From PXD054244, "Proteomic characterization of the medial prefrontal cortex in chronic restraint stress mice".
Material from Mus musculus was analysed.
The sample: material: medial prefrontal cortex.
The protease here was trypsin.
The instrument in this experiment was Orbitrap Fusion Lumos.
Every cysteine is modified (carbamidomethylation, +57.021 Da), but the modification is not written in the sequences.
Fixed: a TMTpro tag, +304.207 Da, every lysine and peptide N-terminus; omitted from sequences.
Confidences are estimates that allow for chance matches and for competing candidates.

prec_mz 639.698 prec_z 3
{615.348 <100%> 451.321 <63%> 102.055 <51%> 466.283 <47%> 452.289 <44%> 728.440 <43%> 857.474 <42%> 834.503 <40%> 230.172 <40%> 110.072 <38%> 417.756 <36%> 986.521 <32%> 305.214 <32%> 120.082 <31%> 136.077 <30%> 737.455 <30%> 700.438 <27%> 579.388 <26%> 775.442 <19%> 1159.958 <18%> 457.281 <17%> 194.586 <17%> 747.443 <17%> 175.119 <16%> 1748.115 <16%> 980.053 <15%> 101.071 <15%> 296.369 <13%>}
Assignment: FYIEEPPGTQK (high)
Elemental formula: C77[13C]14H139N15[15N]4O25
Theoretical neutral mass: 1916.0541 Da
Intensity explained: 77%
Bond coverage: 9 of 10
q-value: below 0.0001
Species: Mus musculus
Order not fixed by the main ion series: G8-T9
Ion assignments: imm(Q) = 101.071; imm(E) = 102.055; imm(F) = 120.082; imm(Y) = 136.077; tag ion = 305.214; y(5)(2+) = 417.756; y(1) = 451.321; b(1) = 452.289; y(6)-H2O(2+) = 457.281; y(6)(2+) = 466.283; y(2) = 579.388; b(2) = 615.348; a(3) = 700.438; b(3) = 728.440; y(4) = 737.455; y(5) = 834.503; b(4) = 857.474; b(5) = 986.521